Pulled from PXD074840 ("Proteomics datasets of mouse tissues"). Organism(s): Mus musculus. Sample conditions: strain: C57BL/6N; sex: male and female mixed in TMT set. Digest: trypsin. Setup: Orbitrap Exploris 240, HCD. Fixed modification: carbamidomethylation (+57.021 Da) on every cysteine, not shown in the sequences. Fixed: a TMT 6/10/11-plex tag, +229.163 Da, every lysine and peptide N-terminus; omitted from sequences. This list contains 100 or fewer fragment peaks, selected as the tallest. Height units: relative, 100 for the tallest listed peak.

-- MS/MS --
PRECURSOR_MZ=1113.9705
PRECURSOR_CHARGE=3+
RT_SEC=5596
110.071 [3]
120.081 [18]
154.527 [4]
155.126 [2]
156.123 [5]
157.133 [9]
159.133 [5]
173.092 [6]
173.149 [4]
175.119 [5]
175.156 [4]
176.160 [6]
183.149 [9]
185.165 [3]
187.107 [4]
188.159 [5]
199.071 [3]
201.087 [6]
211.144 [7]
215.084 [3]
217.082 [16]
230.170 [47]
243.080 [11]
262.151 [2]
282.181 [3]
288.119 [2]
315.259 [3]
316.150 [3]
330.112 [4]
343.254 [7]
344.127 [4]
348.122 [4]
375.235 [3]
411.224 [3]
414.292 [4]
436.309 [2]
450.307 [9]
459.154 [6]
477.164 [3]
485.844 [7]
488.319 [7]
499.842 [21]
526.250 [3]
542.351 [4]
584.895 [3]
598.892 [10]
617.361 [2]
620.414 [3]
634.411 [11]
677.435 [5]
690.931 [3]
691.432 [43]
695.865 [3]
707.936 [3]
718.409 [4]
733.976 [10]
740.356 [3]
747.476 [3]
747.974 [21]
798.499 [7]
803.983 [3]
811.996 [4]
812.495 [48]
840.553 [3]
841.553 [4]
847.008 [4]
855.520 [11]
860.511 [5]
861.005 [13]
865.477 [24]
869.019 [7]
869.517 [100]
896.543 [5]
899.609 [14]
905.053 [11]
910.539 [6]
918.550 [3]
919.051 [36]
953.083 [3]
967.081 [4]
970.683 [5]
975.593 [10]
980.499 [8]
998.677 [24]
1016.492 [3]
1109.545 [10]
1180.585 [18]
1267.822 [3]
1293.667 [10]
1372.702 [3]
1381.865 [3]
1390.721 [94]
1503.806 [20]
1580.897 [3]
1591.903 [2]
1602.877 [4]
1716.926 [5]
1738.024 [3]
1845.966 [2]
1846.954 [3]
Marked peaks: 120.081 -> immonium F; 173.092 -> internal TA; 175.119 -> y1+; 183.149 -> internal LP-CO; 201.087 -> internal AE; 211.144 -> internal LP; 230.170 -> intact tag; 262.151 -> y2+; 282.181 -> internal PLA; 315.259 -> a1+; 343.254 -> b1+; 375.235 -> y3+; 411.224 -> internal PLAE; 414.292 -> b2+; 450.307 -> b4++; 488.319 -> y4+; 499.842 -> b5++; 526.250 -> internal PLAED; 542.351 -> b3+; 598.892 -> b7++; 617.361 -> y5+; 634.411 -> b8++; 691.432 -> b9++; 695.865 -> y12++; 718.409 -> y6+; 747.974 -> b10++; 803.983 -> b11-NH3++; 812.495 -> b11++; 860.511 -> b12-H2O++; 861.005 -> b12-NH3++; 865.477 -> y7+; 869.517 -> b12++; 899.609 -> b4+; 910.539 -> b13-NH3++; 919.051 -> b13++; 967.081 -> b14-NH3++; 970.683 -> a5+; 975.593 -> b14++; 980.499 -> y8+; 998.677 -> b5+; 1109.545 -> y9+; 1180.585 -> y10+; 1267.822 -> b8+; 1293.667 -> y11+; 1372.702 -> y12-H2O+; 1381.865 -> b9+; 1390.721 -> y12+; 1503.806 -> y13+; 1602.877 -> y14+; 1716.926 -> y15+; 1738.024 -> b12+; 1845.966 -> y16+; 1846.954 -> y16+ 13C
Candidates, best first:
#1 LAQKVPTANLENVLPLAEDFTEILSR, probability 99%
Chemical formula: C145[13C]8H253N35[15N]2O45 | Explained intensity: 77% | Source protein: Vitamin D-binding protein (Gc, P21614) | Protein's organism: Mus musculus | Precursor neutral mass: 3338.890 Da